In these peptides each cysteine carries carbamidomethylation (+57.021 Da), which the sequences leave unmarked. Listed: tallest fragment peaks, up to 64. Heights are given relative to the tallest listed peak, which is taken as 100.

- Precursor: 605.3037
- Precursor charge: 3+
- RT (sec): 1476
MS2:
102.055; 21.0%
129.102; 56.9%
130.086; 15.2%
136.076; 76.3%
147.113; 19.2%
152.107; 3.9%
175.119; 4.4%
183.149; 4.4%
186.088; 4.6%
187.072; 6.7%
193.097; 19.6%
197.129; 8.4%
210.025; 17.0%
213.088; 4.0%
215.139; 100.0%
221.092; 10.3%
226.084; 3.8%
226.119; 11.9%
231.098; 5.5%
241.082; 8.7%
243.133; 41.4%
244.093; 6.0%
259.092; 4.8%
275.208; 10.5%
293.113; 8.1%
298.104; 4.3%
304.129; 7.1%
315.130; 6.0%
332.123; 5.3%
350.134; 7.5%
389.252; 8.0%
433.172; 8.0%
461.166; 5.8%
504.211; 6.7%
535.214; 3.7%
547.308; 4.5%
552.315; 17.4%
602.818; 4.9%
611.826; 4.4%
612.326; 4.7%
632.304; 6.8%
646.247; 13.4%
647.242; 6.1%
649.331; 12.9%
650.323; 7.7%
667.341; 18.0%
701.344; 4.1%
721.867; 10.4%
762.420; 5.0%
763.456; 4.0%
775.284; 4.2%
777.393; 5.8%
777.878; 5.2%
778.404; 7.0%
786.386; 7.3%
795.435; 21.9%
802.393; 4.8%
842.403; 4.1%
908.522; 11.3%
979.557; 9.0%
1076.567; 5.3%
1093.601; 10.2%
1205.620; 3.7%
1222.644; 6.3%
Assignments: 147.113 -> y1 +K; 275.208 -> y2 +K; 389.252 -> y3 +N; 552.315 -> y4 +Y; 667.341 -> y5 +D; 795.435 -> y6 +K; 908.522 -> y7 +I; 979.557 -> y8 +A; 1093.601 -> y9 +N; 547.308 -> y9 2+; 1222.644 -> y10 +E; 611.826 -> y10 2+; 721.867 -> y12 2+ +GY; 786.386 -> y13 2+ +E; 243.133 -> b2 +LE; 129.102 -> y1-H2O; 130.086 -> y1-NH3; 649.331 -> y5-H2O; 778.404 -> y6-NH3; 1076.567 -> y9-NH3; 1205.620 -> y10-NH3; 602.818 -> y10-H2O 2+; 777.878 -> y13-NH3 2+; 842.403 -> y14-NH3 2+; 215.139 -> a2; 186.088 -> int(NA); 187.072 -> int(EG); 193.097 -> int(GY-CO); 221.092 -> int(GY); 226.084 -> int(EN-H2O); 231.098 -> int(EE-CO); 241.082 -> int(EE-H2O); 244.093 -> int(EN); 259.092 -> int(EE); 293.113 -> int(YE); 315.130 -> int(ENA); 332.123 -> int(EGY-H2O); 350.134 -> int(EGY); 102.055 -> immonium E; 136.076 -> immonium Y; 612.326 -> y10 2+ isotope
Best match: LEEGYENAIKDYNKK (near certain)
Formula: C80H124N20O28
Error: -0.1 ppm
Explained intensity: 80%
Bonds covered: 12 of 14
Precursor neutral mass: 1812.889 Da
Order not fixed by the main ion series: L1-E2, G4-Y5

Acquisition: The sample analysed here came from Homo sapiens. Experimental condition: material: ejaculated spermatozoa. Ions fragmented via HCD.